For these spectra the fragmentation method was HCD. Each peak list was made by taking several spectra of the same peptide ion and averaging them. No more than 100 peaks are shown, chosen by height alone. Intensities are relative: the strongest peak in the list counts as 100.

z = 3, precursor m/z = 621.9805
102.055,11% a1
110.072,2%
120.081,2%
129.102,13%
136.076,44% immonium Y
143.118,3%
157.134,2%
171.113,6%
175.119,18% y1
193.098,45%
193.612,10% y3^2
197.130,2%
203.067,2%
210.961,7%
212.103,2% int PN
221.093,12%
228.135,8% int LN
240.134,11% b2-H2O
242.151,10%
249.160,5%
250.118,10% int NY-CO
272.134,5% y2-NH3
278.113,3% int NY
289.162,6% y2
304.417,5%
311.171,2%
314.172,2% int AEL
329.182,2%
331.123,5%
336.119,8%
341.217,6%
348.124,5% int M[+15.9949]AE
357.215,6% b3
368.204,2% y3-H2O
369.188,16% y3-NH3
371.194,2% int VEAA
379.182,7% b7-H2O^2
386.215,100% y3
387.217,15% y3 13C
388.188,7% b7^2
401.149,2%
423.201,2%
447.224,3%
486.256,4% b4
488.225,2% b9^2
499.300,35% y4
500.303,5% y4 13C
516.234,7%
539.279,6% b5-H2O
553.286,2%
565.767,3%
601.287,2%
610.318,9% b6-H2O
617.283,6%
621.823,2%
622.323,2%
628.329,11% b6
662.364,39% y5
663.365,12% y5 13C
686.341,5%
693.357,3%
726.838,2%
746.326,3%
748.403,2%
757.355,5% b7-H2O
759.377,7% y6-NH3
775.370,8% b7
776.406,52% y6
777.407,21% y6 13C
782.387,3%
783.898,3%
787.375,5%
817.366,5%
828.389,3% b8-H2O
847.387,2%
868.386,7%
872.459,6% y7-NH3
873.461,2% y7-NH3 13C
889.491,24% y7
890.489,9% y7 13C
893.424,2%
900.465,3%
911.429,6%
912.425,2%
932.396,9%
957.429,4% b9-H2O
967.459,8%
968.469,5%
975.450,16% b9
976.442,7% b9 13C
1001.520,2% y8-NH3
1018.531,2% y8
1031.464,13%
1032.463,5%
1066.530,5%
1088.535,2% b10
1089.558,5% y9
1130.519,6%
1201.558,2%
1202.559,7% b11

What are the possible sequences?
EKVEAAM[+15.9949]AELNYIPNR
Confidence in the match: very strong